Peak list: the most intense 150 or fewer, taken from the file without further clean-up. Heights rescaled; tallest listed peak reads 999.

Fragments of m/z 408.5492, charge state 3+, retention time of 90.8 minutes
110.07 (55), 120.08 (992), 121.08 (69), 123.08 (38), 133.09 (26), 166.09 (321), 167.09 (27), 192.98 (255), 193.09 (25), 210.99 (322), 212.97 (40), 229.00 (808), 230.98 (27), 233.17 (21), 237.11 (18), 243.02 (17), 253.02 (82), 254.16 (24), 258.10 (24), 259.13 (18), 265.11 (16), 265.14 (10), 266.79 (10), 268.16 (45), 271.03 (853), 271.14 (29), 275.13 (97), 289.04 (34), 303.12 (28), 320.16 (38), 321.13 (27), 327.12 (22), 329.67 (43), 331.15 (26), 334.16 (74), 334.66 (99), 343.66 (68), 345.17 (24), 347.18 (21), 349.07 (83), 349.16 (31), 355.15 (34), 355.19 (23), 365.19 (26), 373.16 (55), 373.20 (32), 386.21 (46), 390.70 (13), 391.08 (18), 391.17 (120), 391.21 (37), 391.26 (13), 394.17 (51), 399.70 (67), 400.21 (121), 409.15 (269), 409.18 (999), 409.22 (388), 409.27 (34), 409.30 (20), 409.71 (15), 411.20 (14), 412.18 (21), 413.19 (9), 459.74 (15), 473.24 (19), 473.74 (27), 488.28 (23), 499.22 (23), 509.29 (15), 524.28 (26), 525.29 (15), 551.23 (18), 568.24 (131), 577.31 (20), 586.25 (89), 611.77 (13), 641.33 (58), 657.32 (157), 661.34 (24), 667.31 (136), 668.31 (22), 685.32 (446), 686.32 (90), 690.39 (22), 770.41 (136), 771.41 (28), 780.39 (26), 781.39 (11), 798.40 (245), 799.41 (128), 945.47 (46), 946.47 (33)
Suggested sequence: HHHSSVIFIF, very high, 99%
Chemical formula: C59H82N16O13; Theoretical neutral mass: 1222.6247 Da; Mass error: +0.9 ppm; Cleavages seen: 8 of 9; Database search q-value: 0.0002; Species: Homo sapiens; Precursor neutral mass: 1222.626 Da
Fragment assignments:
166.09	y1
275.13	b2
412.18	b3
499.22	b4
586.25	b5
685.32	b6
798.40	b7
399.70	b7(2+)
945.47	b8
473.24	b8(2+)
394.17	b3-18
568.24	b5-18
667.31	b6-18
334.16	b6-18(2+)
780.39	b7-18
390.70	b7-18(2+)
657.32	a6
770.41	a7
110.07	imm(H)
120.08	imm(F)
121.08	imm(F) 13C
167.09	y1 13C
413.19	b3 13C
668.31	b6-18 13C
686.32	b6 13C
771.41	a7 13C
781.39	b7-18 13C
799.41	b7 13C
946.47	b8 13C

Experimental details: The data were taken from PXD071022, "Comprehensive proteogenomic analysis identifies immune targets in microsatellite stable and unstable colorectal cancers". Derived from Homo sapiens. Sample conditions: material: primary tumor tissue (colon); clinical group: colorectal adenocarcinoma; extract: HLA class I peptides (W6/32 immunoprecipitation). A protease was not used on the sample before the peptides were measured. MS used: Orbitrap Ascend.